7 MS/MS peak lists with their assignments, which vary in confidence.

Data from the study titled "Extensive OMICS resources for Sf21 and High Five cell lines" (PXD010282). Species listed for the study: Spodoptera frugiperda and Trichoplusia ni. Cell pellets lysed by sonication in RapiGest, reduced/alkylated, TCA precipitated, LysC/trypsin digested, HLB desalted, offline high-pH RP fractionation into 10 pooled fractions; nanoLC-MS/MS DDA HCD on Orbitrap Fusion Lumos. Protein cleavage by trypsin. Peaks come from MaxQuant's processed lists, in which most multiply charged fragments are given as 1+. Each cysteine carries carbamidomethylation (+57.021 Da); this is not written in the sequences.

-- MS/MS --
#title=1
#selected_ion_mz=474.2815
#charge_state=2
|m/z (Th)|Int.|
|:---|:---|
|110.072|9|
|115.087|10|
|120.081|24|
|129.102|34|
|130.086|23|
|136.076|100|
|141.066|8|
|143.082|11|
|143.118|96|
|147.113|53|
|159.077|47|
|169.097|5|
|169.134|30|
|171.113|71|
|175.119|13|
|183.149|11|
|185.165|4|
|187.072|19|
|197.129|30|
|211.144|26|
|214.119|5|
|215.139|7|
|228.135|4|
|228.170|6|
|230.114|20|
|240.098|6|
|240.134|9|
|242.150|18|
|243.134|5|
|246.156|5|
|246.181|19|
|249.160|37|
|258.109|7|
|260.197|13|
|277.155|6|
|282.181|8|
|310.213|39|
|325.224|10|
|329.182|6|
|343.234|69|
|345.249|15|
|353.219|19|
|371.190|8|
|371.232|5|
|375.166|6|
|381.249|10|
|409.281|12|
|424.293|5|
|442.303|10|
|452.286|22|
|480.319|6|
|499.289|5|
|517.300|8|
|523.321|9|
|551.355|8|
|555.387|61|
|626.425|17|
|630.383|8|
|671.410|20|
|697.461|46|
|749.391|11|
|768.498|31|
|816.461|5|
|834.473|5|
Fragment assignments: [(147.113, "y1"), (246.181, "y2"), (343.234, "y3"), (442.303, "y4"), (671.410, "y6"), (834.473, "y7"), (277.155, "b2"), (129.102, "y1-18"), (130.086, "y1-17"), (228.170, "y2-18"), (325.224, "y3-18"), (424.293, "y4-18"), (816.461, "y7-18"), (249.160, "a2"), (329.182, "internal TQV"), (136.076, "imm(Y)")]
Proposed sequence: LYTQVPVK
Estimated probability: 95%
Molecular formula: C45H74N10O12; Backbone bonds with an ion: 6 of 7; Observed mass: 946.548 Da

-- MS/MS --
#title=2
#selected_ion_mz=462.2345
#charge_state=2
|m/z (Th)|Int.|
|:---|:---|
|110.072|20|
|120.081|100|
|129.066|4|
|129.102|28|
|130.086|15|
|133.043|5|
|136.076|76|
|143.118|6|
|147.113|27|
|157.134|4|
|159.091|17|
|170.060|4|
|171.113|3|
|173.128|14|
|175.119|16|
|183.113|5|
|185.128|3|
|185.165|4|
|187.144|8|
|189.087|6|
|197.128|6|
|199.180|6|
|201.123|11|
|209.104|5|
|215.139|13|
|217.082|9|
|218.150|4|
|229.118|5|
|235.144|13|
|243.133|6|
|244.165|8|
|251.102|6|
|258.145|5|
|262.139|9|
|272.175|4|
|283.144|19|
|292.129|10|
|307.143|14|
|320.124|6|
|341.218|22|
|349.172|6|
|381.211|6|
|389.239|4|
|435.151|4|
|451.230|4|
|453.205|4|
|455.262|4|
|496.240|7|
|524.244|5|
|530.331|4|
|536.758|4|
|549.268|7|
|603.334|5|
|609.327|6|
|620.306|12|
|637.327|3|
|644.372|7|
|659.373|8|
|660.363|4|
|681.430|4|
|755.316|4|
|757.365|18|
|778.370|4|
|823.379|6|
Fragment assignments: [(147.113, "y1"), (218.150, "y2"), (381.211, "y3"), (496.240, "y4"), (609.327, "y5"), (129.066, "b2"), (129.102, "y1-18"), (130.086, "y1-17"), (201.123, "y2-17"), (778.370, "y6-17"), (136.076, "imm(Y)"), (159.091, "imm(W)")]
Proposed sequence: GAWIDYAK
Estimated probability: 95%
Molecular formula: C44H62N10O12; Backbone bonds with an ion: 6 of 7; Observed mass: 922.454 Da

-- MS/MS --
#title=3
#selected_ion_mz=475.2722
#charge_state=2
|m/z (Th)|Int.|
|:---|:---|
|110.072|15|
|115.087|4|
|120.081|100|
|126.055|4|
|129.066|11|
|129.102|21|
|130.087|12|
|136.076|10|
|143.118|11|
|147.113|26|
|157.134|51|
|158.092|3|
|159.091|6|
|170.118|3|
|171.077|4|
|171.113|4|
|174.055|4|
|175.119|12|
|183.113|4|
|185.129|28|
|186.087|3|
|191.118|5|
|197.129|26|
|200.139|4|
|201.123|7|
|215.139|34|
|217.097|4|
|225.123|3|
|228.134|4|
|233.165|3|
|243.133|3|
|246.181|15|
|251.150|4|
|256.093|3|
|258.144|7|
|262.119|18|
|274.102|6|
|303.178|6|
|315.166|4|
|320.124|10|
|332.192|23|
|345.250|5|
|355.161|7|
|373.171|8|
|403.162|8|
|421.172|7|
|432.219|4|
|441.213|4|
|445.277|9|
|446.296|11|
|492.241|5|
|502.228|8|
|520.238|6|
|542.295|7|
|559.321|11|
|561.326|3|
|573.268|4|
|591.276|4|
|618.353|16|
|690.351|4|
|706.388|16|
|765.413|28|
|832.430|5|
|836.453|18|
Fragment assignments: -
Proposed sequence: unknown
Observed mass: 948.530 Da

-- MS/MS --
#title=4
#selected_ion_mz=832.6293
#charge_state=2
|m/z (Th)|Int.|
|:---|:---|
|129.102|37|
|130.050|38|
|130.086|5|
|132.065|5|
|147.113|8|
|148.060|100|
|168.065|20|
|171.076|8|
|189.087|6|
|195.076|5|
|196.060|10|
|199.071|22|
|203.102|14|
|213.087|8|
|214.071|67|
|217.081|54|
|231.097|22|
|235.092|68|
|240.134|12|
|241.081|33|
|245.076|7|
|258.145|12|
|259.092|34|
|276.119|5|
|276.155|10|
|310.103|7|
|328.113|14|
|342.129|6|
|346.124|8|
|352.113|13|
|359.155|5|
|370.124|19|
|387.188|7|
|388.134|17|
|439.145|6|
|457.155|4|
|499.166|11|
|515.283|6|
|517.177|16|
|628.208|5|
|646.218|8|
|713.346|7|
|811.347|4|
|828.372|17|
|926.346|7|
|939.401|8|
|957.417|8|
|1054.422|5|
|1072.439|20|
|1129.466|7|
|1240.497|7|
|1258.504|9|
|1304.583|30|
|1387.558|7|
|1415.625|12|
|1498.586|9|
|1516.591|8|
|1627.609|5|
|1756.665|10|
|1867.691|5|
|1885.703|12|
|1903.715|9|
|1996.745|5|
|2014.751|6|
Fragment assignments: -
Proposed sequence: unknown
Observed mass: 1663.244 Da

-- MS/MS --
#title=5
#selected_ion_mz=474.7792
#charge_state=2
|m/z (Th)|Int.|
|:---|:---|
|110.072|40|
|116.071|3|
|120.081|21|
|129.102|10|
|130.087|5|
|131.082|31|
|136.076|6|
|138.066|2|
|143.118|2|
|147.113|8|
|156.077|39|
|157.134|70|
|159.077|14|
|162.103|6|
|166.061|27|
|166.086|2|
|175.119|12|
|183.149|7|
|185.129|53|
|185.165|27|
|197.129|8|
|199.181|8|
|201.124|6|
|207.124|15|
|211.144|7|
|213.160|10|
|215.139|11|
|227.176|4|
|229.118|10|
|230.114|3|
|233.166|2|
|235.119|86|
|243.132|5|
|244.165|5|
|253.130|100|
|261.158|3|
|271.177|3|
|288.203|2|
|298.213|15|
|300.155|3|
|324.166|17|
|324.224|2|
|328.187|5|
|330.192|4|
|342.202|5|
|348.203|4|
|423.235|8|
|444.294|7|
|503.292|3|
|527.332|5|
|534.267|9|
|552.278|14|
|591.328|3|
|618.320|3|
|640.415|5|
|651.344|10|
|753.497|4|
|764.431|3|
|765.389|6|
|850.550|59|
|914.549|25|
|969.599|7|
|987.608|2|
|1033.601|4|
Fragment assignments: -
Proposed sequence: unidentified
Observed mass: 947.544 Da

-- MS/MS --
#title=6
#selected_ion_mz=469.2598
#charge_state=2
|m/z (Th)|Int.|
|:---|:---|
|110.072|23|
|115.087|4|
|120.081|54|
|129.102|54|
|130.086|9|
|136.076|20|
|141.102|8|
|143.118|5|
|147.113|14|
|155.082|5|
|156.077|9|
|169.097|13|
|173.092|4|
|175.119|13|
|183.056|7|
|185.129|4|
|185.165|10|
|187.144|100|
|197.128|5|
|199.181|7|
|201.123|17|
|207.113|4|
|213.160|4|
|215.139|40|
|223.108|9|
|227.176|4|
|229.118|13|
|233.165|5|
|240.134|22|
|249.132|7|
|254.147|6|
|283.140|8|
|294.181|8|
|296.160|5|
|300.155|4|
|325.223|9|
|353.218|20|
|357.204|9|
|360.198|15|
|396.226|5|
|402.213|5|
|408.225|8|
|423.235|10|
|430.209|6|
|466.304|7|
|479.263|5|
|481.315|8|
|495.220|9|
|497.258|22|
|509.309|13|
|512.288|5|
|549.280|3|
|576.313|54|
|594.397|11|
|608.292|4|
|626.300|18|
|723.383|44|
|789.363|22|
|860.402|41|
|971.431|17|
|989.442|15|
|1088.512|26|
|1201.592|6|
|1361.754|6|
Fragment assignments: [(147.113, "y1"), (294.181, "y2"), (408.225, "y3"), (479.263, "y4"), (240.134, "y4^2"), (576.313, "y5"), (723.383, "y6"), (215.139, "b2"), (129.102, "y1-18"), (130.086, "y1-17"), (197.128, "b2-18"), (512.288, "b5-18"), (187.144, "a2"), (283.140, "internal PAN"), (430.209, "internal FPAN"), (120.081, "imm(F)")]
Proposed sequence: TLFPANFK
Estimated probability: 98%
Molecular formula: C46H68N10O11; Backbone bonds with an ion: 6 of 7; Taxon: Spodoptera frugiperda; Observed mass: 936.505 Da

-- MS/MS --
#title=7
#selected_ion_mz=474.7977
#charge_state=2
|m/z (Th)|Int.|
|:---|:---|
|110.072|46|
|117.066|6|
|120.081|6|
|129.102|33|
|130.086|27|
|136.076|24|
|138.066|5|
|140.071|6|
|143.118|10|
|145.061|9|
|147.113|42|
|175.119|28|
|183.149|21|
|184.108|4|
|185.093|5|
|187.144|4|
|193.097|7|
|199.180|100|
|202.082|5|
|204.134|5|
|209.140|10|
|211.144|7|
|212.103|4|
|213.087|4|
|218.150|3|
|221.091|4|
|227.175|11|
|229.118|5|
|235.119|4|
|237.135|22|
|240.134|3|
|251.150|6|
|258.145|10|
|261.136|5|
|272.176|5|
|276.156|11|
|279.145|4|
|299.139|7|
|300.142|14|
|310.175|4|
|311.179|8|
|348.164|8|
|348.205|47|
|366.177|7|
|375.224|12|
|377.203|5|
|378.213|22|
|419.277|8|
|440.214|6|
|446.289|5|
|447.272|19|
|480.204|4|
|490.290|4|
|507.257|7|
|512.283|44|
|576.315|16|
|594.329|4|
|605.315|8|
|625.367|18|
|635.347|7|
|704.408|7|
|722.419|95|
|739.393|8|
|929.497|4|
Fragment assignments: [(147.113, "y1"), (276.156, "y2"), (375.224, "y3"), (512.283, "y4"), (625.367, "y5"), (722.419, "y6"), (227.175, "b2"), (129.102, "y1-18"), (130.086, "y1-17"), (258.145, "y2-18"), (704.408, "y6-18"), (199.180, "a2"), (183.149, "internal IP-28"), (209.140, "internal HV-28"), (211.144, "internal IP"), (229.118, "internal VE"), (237.135, "internal HV"), (251.150, "internal LH"), (348.164, "internal HVE-18"), (348.205, "internal PLH"), (366.177, "internal HVE"), (447.272, "internal PLHV"), (576.315, "internal PLHVE"), (110.072, "imm(H)")]
Proposed sequence: LIPLHVEK
Estimated probability: 95%
Molecular formula: C45H77N11O11; Backbone bonds with an ion: 6 of 7; Observed mass: 947.581 Da